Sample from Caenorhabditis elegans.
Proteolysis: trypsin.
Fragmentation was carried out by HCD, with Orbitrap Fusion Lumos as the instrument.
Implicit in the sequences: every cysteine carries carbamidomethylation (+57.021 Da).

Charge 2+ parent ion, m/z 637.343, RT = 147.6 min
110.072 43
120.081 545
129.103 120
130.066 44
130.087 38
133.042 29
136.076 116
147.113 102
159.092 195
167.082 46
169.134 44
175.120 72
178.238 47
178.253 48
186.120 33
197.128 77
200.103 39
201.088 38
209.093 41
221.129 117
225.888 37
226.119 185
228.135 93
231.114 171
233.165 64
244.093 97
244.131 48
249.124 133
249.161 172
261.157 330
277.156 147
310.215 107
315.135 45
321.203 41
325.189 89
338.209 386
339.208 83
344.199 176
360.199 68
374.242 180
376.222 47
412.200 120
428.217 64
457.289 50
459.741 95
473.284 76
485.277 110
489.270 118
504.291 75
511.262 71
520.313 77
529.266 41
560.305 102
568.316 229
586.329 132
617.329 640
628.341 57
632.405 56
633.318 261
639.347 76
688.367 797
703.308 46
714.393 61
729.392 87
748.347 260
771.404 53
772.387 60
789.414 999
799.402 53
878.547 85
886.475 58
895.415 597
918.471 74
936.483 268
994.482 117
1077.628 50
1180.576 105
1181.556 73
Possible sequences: {"[Gln->pyro-Glu]-QLLFTAGADLNK": "confident"}
Elemental formula: C58H92N14O18
Calculated mass: 1272.6714 Da
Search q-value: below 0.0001
Protein: Fructose-bisphosphate aldolase 1 (aldo-1, P54216)
Location: 61-72
Protein's organism: Caenorhabditis elegans
Order taken from the database: Q1-L3
Matched peaks:
m/z 120.081: F immonium
m/z 129.103: y1-H2O+
m/z 130.087: y1-NH3+
m/z 147.113: y1+
m/z 197.128: a2+
m/z 200.103: int(AGA)
m/z 221.129: int(FT-CO)
m/z 228.135: int(LN)
m/z 231.114: int(FT-H2O)
m/z 244.093: int(GAD)
m/z 244.131: y2-NH3+
m/z 249.124: int(FT)
m/z 261.157: y2+
m/z 310.215: a3+
m/z 338.209: b3+
m/z 374.242: y3+
m/z 459.741: y9-H2O++
m/z 485.277: b4+
m/z 489.270: y4+
m/z 560.305: y5+
m/z 568.316: b5-H2O+
m/z 586.329: b5+
m/z 617.329: y6+
m/z 628.341: prec-H2O++
m/z 639.347: b6-H2O+
m/z 688.367: y7+
m/z 714.393: b7+
m/z 771.404: y8-H2O+
m/z 772.387: y8-NH3+
m/z 789.414: y8+
m/z 918.471: y9-H2O+
m/z 936.483: y9+